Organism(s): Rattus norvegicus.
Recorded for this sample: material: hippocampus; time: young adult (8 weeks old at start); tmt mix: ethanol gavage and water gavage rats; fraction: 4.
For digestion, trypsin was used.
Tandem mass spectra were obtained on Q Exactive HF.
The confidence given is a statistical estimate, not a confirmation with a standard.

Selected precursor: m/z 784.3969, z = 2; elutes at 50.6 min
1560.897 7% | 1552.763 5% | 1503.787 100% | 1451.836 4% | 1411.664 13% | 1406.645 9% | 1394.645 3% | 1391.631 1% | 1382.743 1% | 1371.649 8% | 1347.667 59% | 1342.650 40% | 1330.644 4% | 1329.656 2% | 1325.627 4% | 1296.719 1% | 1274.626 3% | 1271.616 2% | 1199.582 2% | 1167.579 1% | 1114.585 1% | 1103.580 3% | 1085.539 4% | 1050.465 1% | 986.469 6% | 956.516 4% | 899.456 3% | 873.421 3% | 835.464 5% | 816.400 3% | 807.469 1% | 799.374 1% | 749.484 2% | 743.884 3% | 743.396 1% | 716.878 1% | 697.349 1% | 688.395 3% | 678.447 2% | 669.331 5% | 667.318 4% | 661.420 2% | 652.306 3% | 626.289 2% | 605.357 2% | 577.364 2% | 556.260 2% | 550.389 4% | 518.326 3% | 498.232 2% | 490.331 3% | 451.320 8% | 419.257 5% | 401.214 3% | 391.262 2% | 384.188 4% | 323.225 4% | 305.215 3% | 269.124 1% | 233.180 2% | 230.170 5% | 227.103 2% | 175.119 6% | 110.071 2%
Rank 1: [TMTpro]-NVSM[Oxidation]FPGNPER
Conf.: fairly high, 90%
Mods: a TMTpro tag on the N-terminus and oxidation on M4
Molecular formula: C61[13C]7H107N17[15N]2O21S
Calculated mass: 1566.7785 Da
Neutral mass: 1566.779 Da
Identified fragments: 986.469 y9-64; 175.119 y1; 669.331 y6; 419.257 b1; 835.464 b5-64; 384.188 y3-17; 1085.539 y10-64; 816.400 y7; 305.215 cleaved tag; 899.456 b5; 1103.580 b8-64; 518.326 b2; 688.395 b4-64; 490.331 a2; 652.306 y6-17; 401.214 y3; 605.357 b3; 498.232 y4-17; 391.262 a1; 577.364 a3; 1050.465 y9; 799.374 y7-17; 1167.579 b8